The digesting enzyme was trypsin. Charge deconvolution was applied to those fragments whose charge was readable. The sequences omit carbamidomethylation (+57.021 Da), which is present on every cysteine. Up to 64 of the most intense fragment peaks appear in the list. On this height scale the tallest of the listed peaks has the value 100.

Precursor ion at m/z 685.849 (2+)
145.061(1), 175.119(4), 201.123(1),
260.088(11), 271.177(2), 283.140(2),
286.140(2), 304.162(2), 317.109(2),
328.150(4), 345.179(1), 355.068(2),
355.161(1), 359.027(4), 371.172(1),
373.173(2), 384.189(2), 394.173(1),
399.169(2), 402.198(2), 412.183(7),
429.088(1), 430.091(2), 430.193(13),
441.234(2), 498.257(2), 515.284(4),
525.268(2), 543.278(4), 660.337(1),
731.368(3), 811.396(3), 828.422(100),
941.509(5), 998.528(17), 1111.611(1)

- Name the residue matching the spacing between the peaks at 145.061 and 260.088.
  A difference of 115.027 is observed; it matches aspartate (D), residue mass 115.027.

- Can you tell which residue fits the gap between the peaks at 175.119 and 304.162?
  The residue mass of glutamate (E) is 129.043, which matches the gap of 129.043.

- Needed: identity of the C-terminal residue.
  Arginine, symbol R.

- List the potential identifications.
  SGDLGIPANIEER
Confidence: firm, 99%
Other candidates: n/a

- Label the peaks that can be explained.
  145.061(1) b2, 175.119(4) y1, 201.123(1) ?,
260.088(11) b3, 271.177(2) ?, 283.140(2) int PAN,
286.140(2) int GDL, 304.162(2) y2, 317.109(2) ?,
328.150(4) ?, 345.179(1) a4, 355.068(2) ?,
355.161(1) b4-H2O, 359.027(4) ?, 371.172(1) ?,
373.173(2) b4, 384.189(2) ?, 394.173(1) ?,
399.169(2) ?, 402.198(2) a5, 412.183(7) b5-H2O,
429.088(1) ?, 430.091(2) ?, 430.193(13) b5,
441.234(2) ?, 498.257(2) ?, 515.284(4) a6,
525.268(2) b6-H2O, 543.278(4) b6, 660.337(1) y5,
731.368(3) y6, 811.396(3) y7-NH3, 828.422(100) y7,
941.509(5) y8, 998.528(17) y9, 1111.611(1) y10

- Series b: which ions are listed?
  b2, b3, b4, b5 and b6.

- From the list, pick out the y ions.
  y1, y2, y5, y6, y7, y8, y9 and y10.

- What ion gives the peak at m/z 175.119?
  The m/z 175.119 peak is y1, meaning the last residue (R), charge 1+.